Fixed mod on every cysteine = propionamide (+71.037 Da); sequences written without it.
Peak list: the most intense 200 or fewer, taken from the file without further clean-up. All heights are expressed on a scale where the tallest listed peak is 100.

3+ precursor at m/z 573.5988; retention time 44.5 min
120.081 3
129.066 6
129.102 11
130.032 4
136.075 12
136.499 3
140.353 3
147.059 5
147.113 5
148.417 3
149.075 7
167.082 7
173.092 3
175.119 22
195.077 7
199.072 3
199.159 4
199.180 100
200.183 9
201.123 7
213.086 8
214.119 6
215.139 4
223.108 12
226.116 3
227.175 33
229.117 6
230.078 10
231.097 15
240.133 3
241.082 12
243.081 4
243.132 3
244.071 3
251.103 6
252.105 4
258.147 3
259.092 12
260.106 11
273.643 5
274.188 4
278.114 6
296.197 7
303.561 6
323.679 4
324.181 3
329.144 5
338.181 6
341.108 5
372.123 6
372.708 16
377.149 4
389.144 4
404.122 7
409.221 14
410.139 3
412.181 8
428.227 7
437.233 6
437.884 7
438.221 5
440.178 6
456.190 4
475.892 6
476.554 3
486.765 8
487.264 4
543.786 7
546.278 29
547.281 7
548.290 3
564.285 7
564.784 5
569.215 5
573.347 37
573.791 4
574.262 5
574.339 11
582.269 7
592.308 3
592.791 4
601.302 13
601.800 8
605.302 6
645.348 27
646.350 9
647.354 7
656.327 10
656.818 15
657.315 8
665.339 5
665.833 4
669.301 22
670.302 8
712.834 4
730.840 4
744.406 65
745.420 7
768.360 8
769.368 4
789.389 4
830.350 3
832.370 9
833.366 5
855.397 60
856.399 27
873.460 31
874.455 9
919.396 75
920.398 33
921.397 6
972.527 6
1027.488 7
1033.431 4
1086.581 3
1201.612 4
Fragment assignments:
y1	175.119
y2	338.181
y3	409.221
y4	546.278
y4^2+	273.643
y5	645.348
y6	744.406
y6^2+	372.708
y7	873.460
y7^2+	437.233
y8	972.527
y8^2+	486.765
y9	1086.581
y9^2+	543.786
y10	1201.612
y10^2+	601.302
y11^2+	665.339
y12^2+	730.840
b2	259.092
y7-18^2+	428.227
y10-18^2+	592.308
y10-17^2+	592.791
y11-18^2+	656.327
y11-17^2+	656.818
b2-18	241.082
b3-18	372.123
a2	231.097
int. N(deam)NV	329.144
immonium Y	136.075
y8^2+ isotope	487.264
y4 isotope	547.281
y4 2nd isotope	548.290
y10^2+ isotope	601.800
y5 isotope	646.350
y5 2nd isotope	647.354
y11-17^2+ isotope	657.315
Proposed peptides:
1. EEMQN(deam)NVEVVHAYR (95%)
Modifications: deamidation on N5; Elemental formula: C72H111N21O26S; Monoisotopic mass: 1717.7730 Da; Precursor mass error: +0.9 ppm; Matched intensity: 35%; Cleavages seen: 12 of 13; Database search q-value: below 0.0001; Source protein: Protein NDRG1 (NDRG1, Q3SYX0); Taxon: Bos taurus; Neutral mass: 1717.775 Da; Order not shown by the fragments: none

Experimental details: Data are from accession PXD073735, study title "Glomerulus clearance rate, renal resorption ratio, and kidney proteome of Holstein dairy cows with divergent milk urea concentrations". Sampled organism(s): Bos taurus. Experimental condition: strain: German Holstein; material: kidney cortex and medulla; medium: total mixed ration, 15% crude protein. Protease: trypsin. Instrument used: Q Exactive HF.